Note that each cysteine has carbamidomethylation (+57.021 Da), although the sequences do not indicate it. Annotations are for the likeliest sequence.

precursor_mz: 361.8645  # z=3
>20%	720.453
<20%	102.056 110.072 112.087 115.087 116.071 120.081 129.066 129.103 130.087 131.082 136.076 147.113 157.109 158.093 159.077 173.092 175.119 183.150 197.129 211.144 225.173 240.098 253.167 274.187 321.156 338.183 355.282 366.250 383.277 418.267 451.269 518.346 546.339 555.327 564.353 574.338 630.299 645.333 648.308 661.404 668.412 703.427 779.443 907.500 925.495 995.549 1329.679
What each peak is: 147.113: y1; 418.267: y4; 555.327: y5; 668.412: y6; 159.077: b2; 129.103: y1-H2O; 130.087: y1-NH3; 779.443: y7-NH3; 907.500: y8-H2O; 648.308: b6-H2O; 131.082: a2; 102.056: immonium E; 110.072: immonium H
Possible sequences:
- SAEQLHSALK, firm
Mods: none
Elemental formula: C46H78N14O16
Monoisotopic mass: 1082.5720 Da
Error: -0.3 ppm
Share of listed intensity explained: 18%
Bonds covered: 5 of 9
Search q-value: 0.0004
Protein: Probable eukaryotic initiation factor 4A (Tb09.211.3510, Q38DF6)
Protein positions: 550-559
Protein's organism: Trypanosoma brucei
Observed mass: 1082.572 Da
Order not shown by the fragments: S1-A2, E3-Q4, S7-L9

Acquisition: Organism(s): Trypanosoma brucei. Sample details: material: cells; time: bloodstream form. Digestion enzyme: trypsin. Data acquired on Q Exactive. Note that fragments of known charge are reported as if singly charged.